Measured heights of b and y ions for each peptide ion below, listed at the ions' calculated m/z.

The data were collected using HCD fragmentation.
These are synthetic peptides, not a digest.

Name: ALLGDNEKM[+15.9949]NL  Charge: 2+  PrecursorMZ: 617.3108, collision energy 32
```
132.1019 5 y1,
185.1284 100 b2,
246.1448 7 y2,
298.2125 12 b3,
355.2340 3 b4,
393.1802 8 y3,
468.7082 2 y8^2,
470.2609 3 b5,
521.2752 19 y4,
525.2502 17 y9^2,
581.7922 1 y10^2,
584.3038 1 b6,
650.3178 7 y5,
713.3464 4 b7,
764.3607 13 y6,
841.4414 4 b8,
879.3876 12 y7,
936.4091 70 y8,
988.4768 6 b9,
1049.4932 33 y9,
1102.5198 3 b10
```

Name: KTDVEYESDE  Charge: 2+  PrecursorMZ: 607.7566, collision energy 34
```
148.0604 100 y1,
230.1499 5 b2,
263.0874 63 y2,
345.1768 12 b3,
350.1194 19 y3,
444.2453 18 b4,
479.1620 3 y4,
573.2878 32 b5,
642.2253 2 y5,
736.3512 25 b6,
865.3938 17 b7,
952.4258 7 b8,
1067.4528 15 b9
```

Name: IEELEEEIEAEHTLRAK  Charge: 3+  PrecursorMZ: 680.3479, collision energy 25
```
243.1339 47 b2,
372.1765 18 b3,
463.2643 2 y8^2,
485.2606 3 b4,
527.7856 3 y9^2,
584.3276 4 y10^2,
588.3828 2 y5,
614.3032 2 b5,
648.8489 8 y11^2,
713.3702 19 y12^2,
725.4417 3 y6,
777.8915 36 y13^2,
834.4336 34 y14^2,
854.4843 1 y7,
898.9549 100 y15^2,
925.5214 2 y8,
963.4762 37 y16^2,
1054.5640 2 y9
```

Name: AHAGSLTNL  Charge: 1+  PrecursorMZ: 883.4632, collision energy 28
```
209.1033 87 b2,
246.1448 7 y2,
280.1404 90 b3,
337.1619 36 b4,
347.1925 14 y3,
424.1939 50 b5,
537.2780 100 b6,
604.3301 13 y6,
638.3256 72 b7,
675.3672 48 y7,
752.3686 63 b8,
812.4261 29 y8
```

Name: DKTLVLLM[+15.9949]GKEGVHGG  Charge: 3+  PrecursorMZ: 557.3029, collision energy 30
```
133.0608 4 y2,
173.0921 7 b3^2,
244.1292 24 b2,
270.1197 15 y3,
342.1772 1 y7^2,
345.1768 10 b3,
370.6879 2 y8^2,
392.2524 2 b7^2,
426.2096 3 y5,
444.2056 8 y9^2,
458.2609 4 b4,
500.7477 13 y10^2,
555.2521 6 y6,
557.2897 100 y11^2,
606.8239 18 y12^2,
663.3659 19 y13^2,
670.4134 6 b6,
683.3471 3 y7,
713.8898 39 y14^2,
740.3686 15 y8,
769.4240 2 b14^2,
783.4974 3 b7,
887.4040 11 y9,
930.5328 2 b8,
1000.4880 7 y10,
1113.5721 5 y11
```

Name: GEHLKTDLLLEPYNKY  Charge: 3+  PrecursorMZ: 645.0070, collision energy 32
```
182.0812 22 y1,
187.0713 4 b2,
310.1761 24 y2,
324.1302 36 b3,
342.6712 45 y5^2,
391.1956 17 b7^2,
407.1925 8 y6^2,
424.2191 30 y3,
437.2143 26 b4,
447.7376 44 b8^2,
504.2797 48 b9^2,
560.8217 12 b10^2,
565.3093 6 b5,
587.2824 13 y4,
625.3430 9 b11^2,
634.3321 1 y10^2,
673.8694 2 b12^2,
684.3351 100 y5,
781.3839 15 b7,
812.4225 3 b14^2,
813.3777 13 y6,
876.4700 5 b15^2,
894.4680 29 b8,
926.4618 15 y7,
938.4962 2 y15^2,
1007.5520 29 b9,
1039.5459 3 y8,
1120.6361 6 b10,
1249.6787 7 b11
```

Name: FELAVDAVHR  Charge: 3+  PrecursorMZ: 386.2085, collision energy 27
```
156.5926 3 y2^2,
175.1190 21 y1,
206.1268 3 y3^2,
241.6453 8 y4^2,
277.1183 49 b2,
299.1588 14 y5^2,
312.1779 35 y2,
348.6930 29 y6^2,
384.2116 26 y7^2,
390.2024 8 b3,
411.2463 25 y3,
440.7536 18 y8^2,
461.2395 5 b4,
482.2834 48 y4,
505.2749 2 y9^2,
597.3104 100 y5,
675.3348 1 b6,
696.3787 50 y6,
767.4158 35 y7
```

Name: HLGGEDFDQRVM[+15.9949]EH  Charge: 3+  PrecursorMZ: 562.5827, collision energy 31
```
156.0768 68 y1,
251.1503 100 b2,
285.1194 9 y2,
308.1717 4 b3,
365.1932 2 b4,
408.1951 64 y6^2,
432.1548 6 y3,
465.7085 2 y7^2,
494.2358 4 b5,
531.2231 4 y4,
539.2427 21 y8^2,
578.2625 4 b10^2,
596.7562 7 y9^2,
609.2627 20 b6,
627.7968 3 b11^2,
661.2775 3 y10^2,
689.7883 6 y11^2,
701.3145 7 b12^2,
718.2990 82 y12^2,
756.3311 2 b7,
765.8357 17 b13^2,
774.8410 33 y13^2,
815.3829 5 y6,
871.3581 23 b8,
930.4098 3 y7,
1077.4781 1 y8,
1192.5051 1 y9
```

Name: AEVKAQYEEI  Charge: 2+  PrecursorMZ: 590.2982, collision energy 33
```
132.1019 98 y1,
201.0870 100 b2,
261.1445 14 y2,
300.1554 15 b3,
428.2504 8 b4,
499.2875 24 b5,
627.3461 71 b6,
681.3090 3 y5,
790.4094 54 b7,
880.4411 19 y7,
919.4520 32 b8,
979.5095 20 y8,
1048.4945 22 b9
```

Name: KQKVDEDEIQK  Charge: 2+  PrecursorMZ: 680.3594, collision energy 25
```
147.1128 28 y1,
257.1608 28 b2,
275.1714 21 y2,
385.2558 24 b3,
388.2554 24 y3,
517.2980 49 y4,
552.2826 13 y9^2,
599.3511 40 b5,
607.3066 71 b10^2,
616.3119 100 y10^2,
761.3676 35 y6,
843.4207 34 b7,
876.3945 43 y7,
972.4633 28 b8,
975.4630 58 y8,
1085.5474 36 b9,
1103.5579 77 y9,
1213.6060 24 b10,
1231.6165 23 y10
```

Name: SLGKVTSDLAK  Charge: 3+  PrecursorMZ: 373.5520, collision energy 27
```
147.1128 36 y1,
201.1234 25 b2,
218.1499 19 y2,
331.2340 22 y3,
386.2398 8 b4,
431.2556 12 y8^2,
446.2609 10 y4,
451.2531 7 b9^2,
459.7664 89 y9^2,
516.3084 21 y10^2,
533.2930 29 y5,
634.3406 84 y6,
733.4091 100 y7
```

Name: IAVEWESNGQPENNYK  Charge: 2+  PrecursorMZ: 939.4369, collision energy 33
```
147.1128 8 y1,
185.1284 46 b2,
284.1969 22 b3,
310.1761 9 y2,
413.2395 13 b4,
424.2191 11 y3,
538.2620 20 y4,
599.3188 6 b5,
667.3046 4 y5,
728.3614 5 b6,
764.3574 100 y6,
949.4374 15 y8,
986.4578 4 b9,
1063.4803 10 y9,
1150.5123 25 y10,
1279.5549 11 y11,
1465.6343 10 y12,
1594.6769 5 y13
```

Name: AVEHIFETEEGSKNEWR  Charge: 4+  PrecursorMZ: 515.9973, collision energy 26
```
171.1128 32 b2,
175.1190 2 y1,
349.1870 10 b6^2,
361.1983 15 y2,
366.6930 4 y5^2,
412.5266 4 y10^3,
437.2143 4 b4,
438.7198 32 y7^2,
503.2411 39 y8^2,
504.5636 3 y12^3,
550.2984 14 b5,
567.7623 29 y9^2,
587.9445 24 y14^3,
604.2838 13 y4,
618.2862 47 y10^2,
630.9587 100 y15^3,
663.9816 40 y16^3,
682.8075 30 y11^2,
697.3668 12 b6,
756.3417 45 y12^2,
812.8837 32 y13^2,
819.4108 3 y6,
826.4094 13 b7,
876.4323 7 y7
```